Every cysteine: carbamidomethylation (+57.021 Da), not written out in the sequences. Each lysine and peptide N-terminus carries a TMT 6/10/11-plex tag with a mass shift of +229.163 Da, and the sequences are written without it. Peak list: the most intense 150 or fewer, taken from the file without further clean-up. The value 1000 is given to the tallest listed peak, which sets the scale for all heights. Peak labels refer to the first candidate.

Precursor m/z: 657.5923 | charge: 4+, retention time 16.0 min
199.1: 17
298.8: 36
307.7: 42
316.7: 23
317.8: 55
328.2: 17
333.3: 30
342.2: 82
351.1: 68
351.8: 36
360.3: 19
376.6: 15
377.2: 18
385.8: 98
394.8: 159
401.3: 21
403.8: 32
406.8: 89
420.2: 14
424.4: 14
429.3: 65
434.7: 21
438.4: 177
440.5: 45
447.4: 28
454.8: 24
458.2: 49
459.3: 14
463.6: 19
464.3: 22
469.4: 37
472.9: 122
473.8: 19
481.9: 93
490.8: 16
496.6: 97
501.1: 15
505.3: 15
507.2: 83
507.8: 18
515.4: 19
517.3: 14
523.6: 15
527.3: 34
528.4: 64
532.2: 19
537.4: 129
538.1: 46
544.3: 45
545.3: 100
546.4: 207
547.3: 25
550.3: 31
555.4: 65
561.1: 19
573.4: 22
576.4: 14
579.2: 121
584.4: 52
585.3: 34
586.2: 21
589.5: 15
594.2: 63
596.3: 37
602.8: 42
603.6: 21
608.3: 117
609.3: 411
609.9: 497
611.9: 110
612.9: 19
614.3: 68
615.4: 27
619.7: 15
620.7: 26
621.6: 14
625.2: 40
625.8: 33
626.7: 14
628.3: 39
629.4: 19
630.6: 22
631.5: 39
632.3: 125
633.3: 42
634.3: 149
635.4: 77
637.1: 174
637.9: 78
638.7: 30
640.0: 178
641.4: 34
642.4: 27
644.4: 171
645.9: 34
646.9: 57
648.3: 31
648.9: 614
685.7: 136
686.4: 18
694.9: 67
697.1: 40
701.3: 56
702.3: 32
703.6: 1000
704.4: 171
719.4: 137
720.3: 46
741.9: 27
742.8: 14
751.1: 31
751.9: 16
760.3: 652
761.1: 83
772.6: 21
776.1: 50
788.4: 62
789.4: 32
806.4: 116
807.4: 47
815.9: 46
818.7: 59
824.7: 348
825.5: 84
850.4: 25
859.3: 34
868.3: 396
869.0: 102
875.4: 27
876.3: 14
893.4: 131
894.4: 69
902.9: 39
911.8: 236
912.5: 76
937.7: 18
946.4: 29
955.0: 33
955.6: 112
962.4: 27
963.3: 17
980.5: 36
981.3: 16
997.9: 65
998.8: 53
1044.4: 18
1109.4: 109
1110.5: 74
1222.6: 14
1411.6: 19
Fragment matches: 537.4 [y4], 634.3 [y5 +P], 496.6 [y6 2+ +K], 609.3 [y8 2+ +PE], 703.6 [y10 2+ +ST], 760.3 [y11 2+ +L], 507.2 [y11 3+], 824.7 [y12 2+ +E], 868.3 [y13 2+ +S], 579.2 [y13 3+], 911.8 [y14 2+ +S], 608.3 [y14 3+], 955.0 [y15 2+ +S], 637.1 [y15 3+], 401.3 [b3 +GGG], 458.2 [b4 +G], 545.3 [b5 +S], 632.3 [b6 +S], 719.4 [b7 +S], 806.4 [b8 +S], 893.4 [b9 +S], 980.5 [b10 +S], 1109.4 [b11 +E], 1222.6 [b12 +L], 611.9 [b12 2+], 527.3 [b5-H2O], 614.3 [b6-H2O], 701.3 [b7-H2O], 788.4 [b8-H2O], 875.4 [b9-H2O], 546.4 [b11-H2O 2+], 459.3 [b4 isotope], 615.4 [b6-H2O isotope], 633.3 [b6 isotope], 635.4 [y5 isotope], 702.3 [b7-H2O isotope], 720.3 [b7 isotope], 789.4 [b8-H2O isotope], 807.4 [b8 isotope], 876.3 [b9-H2O isotope], 894.4 [b9 isotope], 981.3 [b10 isotope], 1110.5 [b11 isotope]
Interpretation: GGGGSSSSSSELSTPEKPPHQR
Reliability: 0.99
Next best: nothing close
Formula: C103[13C]8H181N31[15N]2O40; Theoretical neutral mass: 2626.3353 Da; Backbone bonds with an ion: 14 of 21; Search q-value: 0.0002; Protein match: Hamartin (TSC1, Q92574); Protein positions: 1034-1055; Organism: Homo sapiens

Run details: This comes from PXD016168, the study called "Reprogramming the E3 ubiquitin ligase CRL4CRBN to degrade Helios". Origin (species): Homo sapiens. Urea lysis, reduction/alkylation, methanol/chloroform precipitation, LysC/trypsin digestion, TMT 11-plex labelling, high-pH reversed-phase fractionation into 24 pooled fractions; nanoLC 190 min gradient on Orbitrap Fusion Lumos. Sample details: run type: fraction series; strain: Jurkat; material: cells; health: T-cell acute lymphoblastic leukemia cell line; time: 4 hours; tmt channels: vehicle (DMSO) x3, ALV1 1 µM, ALV2 1 µM; fraction: 7. Digestion enzyme: trypsin. Instrument used: Orbitrap Fusion Lumos. Fragmentation used: CID. Expect fragment mass errors of up to 0.5 m/z.